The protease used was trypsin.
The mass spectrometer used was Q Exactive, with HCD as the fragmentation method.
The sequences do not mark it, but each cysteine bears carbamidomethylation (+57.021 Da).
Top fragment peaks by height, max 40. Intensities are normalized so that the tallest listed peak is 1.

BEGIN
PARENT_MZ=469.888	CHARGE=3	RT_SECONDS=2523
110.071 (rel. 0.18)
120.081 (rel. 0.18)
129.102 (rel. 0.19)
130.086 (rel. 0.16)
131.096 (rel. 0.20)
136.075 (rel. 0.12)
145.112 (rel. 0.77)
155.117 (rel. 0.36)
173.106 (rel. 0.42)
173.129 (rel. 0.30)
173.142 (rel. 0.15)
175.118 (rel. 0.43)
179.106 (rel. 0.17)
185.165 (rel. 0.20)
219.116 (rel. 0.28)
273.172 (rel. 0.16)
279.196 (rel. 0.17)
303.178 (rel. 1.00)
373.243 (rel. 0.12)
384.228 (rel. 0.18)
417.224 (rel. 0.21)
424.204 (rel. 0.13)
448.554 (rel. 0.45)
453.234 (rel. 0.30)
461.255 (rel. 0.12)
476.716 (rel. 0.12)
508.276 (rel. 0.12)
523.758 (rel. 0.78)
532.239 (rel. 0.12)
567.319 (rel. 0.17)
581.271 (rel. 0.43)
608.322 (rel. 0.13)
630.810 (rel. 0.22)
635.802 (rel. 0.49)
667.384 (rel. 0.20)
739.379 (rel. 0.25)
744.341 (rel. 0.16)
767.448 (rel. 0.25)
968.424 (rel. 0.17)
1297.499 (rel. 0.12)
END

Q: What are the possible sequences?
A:
  M(+15.99)VDNRPFNDQR, 99%

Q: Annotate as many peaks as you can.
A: y1 at 175.118; y2 at 303.178; y8++ at 523.758; y9++ at 581.271; y10++ at 630.810; a2 at 219.116; parent-CH4SO+++ at 448.554; immonium F at 120.081

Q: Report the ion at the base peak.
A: m/z 303.178 corresponds to y2, i.e. the last 2 residues (QR), charge 1+.

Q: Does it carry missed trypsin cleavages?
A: Missed cleavages: none.

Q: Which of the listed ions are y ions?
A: y1, y2, y8, y9 and y10.